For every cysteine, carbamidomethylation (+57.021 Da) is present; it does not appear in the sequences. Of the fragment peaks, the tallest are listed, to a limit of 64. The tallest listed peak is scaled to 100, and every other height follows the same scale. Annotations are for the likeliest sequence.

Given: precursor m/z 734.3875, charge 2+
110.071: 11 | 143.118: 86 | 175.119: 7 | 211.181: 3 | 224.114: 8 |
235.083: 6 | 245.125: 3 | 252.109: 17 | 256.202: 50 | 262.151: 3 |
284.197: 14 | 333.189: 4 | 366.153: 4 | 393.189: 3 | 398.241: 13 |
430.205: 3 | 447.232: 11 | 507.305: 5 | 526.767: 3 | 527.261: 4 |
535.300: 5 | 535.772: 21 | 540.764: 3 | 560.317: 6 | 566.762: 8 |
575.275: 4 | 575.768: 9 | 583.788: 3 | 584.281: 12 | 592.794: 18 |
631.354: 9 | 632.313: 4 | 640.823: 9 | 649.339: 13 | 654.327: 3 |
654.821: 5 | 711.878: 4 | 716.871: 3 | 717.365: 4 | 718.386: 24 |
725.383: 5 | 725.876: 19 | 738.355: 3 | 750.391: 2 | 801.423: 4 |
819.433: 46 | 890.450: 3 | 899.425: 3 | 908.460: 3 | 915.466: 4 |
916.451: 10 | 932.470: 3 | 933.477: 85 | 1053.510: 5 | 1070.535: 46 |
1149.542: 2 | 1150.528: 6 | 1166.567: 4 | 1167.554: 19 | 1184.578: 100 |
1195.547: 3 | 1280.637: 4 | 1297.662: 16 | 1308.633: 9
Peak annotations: no assignments
ID: none found

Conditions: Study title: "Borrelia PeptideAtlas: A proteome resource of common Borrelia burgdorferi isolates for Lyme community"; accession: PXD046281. The material is from Borreliella burgdorferi. The sample: run type: fraction series; strain: B31-5A4; extract: total proteome, high pH reversed-phase fractionation; fraction: fraction 6.